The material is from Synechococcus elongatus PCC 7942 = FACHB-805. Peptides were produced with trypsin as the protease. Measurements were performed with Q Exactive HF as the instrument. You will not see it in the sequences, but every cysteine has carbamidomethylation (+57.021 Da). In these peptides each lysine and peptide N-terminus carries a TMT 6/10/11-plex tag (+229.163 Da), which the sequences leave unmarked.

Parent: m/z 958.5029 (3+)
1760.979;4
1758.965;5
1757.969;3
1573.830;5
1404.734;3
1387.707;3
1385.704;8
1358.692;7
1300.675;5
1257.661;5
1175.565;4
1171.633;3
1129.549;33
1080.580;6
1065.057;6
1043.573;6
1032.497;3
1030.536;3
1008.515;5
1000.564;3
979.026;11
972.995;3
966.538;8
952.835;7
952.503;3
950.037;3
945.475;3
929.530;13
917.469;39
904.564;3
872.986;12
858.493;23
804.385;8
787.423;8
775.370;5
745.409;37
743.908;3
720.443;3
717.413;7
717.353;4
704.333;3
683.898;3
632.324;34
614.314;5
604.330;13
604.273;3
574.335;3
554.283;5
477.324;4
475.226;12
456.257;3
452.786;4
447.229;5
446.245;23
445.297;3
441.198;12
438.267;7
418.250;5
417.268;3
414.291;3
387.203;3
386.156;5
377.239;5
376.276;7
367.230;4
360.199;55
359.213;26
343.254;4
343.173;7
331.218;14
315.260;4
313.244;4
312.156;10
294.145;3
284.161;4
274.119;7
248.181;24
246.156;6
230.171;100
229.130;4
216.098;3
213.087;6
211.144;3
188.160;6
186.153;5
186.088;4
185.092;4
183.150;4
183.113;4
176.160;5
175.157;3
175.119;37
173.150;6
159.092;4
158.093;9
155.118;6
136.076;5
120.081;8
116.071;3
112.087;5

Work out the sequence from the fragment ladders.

The 3+ precursor at m/z 958.5029 corresponds to a neutral mass of 2872.487 Da.

y series (read from the C-terminus; start 19.018, water plus a proton):
y1 175.119: +156.101 = R
y2 246.156: +71.037 = A
y3 360.199: +114.043 = N
y4 475.226: +115.027 = D
y5 604.273: +129.047 = E
y6 717.353: +113.080 = L/I
y7 804.385: +87.032 = S
y8 917.469: +113.084 = L/I
y9 1032.497: +115.028 = D
y10 1129.549: +97.052 = P
y12 1573.830: +444.281 = a mass that would fit K(+229.16) + S
Delta (MH+ - last y): 1299.66 = residues not identified by this step

b ladder (N-terminus first), start = proton (1.007):
b1 359.213: +358.206 = E with the terminal +229.16
b2 446.245: +87.032 = S
b3 632.324: +186.079 = W
b4 745.409: +113.085 = L/I
b5 858.493: +113.084 = L/I
b6 929.530: +71.037 = A
b7 1043.573: +114.043 = N
b8 1171.633: +128.060 = Q
b9 1300.675: +129.042 = E
b10 1387.707: +87.032 = S

Joining the ladders at b 1387.707 and y 1129.549: 357.25 = K(+229.16)

The peptide in the match is ESWILANQESKPDLSLEDNAR, at 2872.497 Da by calculation. Telling L from I takes more than these masses.

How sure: 99%
Matched peaks: 230.171: whole tag; 360.199: y(3); 917.469: y(8); 745.409: b(4); 175.119: y(1); 632.324: b(3); 1129.549: y(10); 359.213: b(1); 858.493: b(5); 446.245: b(2); 331.218: a(1); 604.330: a(3); 929.530: b(6); 475.226: y(4); 872.986: b(11)^2+; 979.026: b(13)^2+; 158.093: y(1)-17; 804.385: y(7); 787.423: y(12)^2+; 274.119: internal-SW; 343.173: y(3)-17; 717.413: a(4); 952.835: parent-17^3+; 213.087: internal-PD; 246.156: y(2); 1043.573: b(7); 1065.057: y(17)^2+; 614.314: b(3)-18; 418.250: a(2); 112.087: Imm-R-17; 1300.675: b(9); 1008.515: y(16)^2+; 1573.830: y(12); 1257.661: b(18)^2+; 717.353: y(6); 186.088: internal-AN; 159.092: Imm-W; 229.130: y(2)-17; 185.092: internal-PD-28; 743.908: y(11)^2+; 387.203: internal-SWI; 604.273: y(5); 1171.633: b(8); 445.297: internal-SK; 952.503: parent-18^3+; 1387.707: b(10); 972.995: y(15)^2+; 1032.497: y(9)